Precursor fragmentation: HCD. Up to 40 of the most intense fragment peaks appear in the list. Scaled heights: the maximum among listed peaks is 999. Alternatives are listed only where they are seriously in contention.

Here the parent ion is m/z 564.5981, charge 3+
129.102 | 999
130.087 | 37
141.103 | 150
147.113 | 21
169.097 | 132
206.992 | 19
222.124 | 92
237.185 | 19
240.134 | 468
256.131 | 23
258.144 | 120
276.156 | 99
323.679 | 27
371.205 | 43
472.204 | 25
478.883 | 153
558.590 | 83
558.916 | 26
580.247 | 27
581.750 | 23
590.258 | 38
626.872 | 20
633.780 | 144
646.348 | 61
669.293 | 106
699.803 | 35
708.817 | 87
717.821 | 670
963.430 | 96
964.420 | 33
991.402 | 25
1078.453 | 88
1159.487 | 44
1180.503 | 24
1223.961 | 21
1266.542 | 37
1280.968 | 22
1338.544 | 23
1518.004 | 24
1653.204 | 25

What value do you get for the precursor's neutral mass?
The calculation (m/z − 1.00728) × 3 returns 1690.772 Da.

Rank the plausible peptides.
EKPASTN[Deamidated]SDDVRDEK
Probability: 0.99

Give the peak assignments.
129.102 y1-H2O+; 130.087 y1-NH3+; 147.113 y1+; 169.097 b3-H2O++; 240.134 b2-H2O+; 256.131 int PAS; 258.144 b2+; 276.156 y2+; 323.679 y5++; 371.205 int DVR; 472.204 int PASTN[Deamidated]; 478.883 y13+++; 558.590 p-H2O+++; 558.916 p-NH3+++; 581.750 y10-NH3++; 590.258 y10++; 633.780 y11++; 646.348 y5+; 669.293 y12++; 699.803 b13-H2O++; 708.817 b13++; 717.821 y13++; 963.430 y8+; 1078.453 y9+; 1266.542 y11+